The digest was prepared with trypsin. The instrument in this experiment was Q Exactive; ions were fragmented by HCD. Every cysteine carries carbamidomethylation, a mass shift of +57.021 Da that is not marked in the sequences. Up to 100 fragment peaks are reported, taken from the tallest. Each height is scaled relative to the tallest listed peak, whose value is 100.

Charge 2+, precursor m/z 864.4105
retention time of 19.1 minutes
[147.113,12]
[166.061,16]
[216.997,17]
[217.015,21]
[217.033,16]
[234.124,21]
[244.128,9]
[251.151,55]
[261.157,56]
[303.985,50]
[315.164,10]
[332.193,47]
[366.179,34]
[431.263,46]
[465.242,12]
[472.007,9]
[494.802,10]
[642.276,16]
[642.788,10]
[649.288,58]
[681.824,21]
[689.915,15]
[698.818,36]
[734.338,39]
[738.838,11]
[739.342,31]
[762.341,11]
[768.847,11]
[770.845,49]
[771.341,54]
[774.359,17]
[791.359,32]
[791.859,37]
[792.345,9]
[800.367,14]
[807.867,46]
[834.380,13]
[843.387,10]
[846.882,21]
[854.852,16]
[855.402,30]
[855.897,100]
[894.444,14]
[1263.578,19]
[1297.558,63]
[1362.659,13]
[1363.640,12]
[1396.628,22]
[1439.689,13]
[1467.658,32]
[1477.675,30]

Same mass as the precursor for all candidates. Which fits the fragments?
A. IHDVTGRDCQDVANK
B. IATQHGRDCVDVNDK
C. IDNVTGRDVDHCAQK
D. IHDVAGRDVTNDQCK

Selected: A, IHDVTGRDCQDVANK. Matched fragment ions of the b and y series: 22 for A, 3 for B, 3 for C and 11 for D.

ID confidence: secure
Annotation:
| m/z | ion |
|---|---|
| 855.897 | p-NH3++ |
| 1297.558 | b11 |
| 649.288 | b11++ |
| 261.157 | y2 |
| 251.151 | b2 |
| 332.193 | y3 |
| 431.263 | y4 |
| 807.867 | y14++ |
| 734.338 | b13++ |
| 791.859 | b14++ 13C |
| 698.818 | b12++ |
| 366.179 | b3 |
| 791.359 | b14++ |
| 1467.658 | b13 |
| 739.342 | y13++ |
| 855.402 | p-H2O++ |
| 1477.675 | y13 |
| 1396.628 | b12 |
| 681.824 | y12++ |
| 1263.578 | y11 |
| 894.444 | b8 |
| 834.380 | y7 |
| 1362.659 | y12 |
| 465.242 | b4 |
| 147.113 | y1 |
| 315.164 | y3-NH3 |
| 244.128 | y2-NH3 |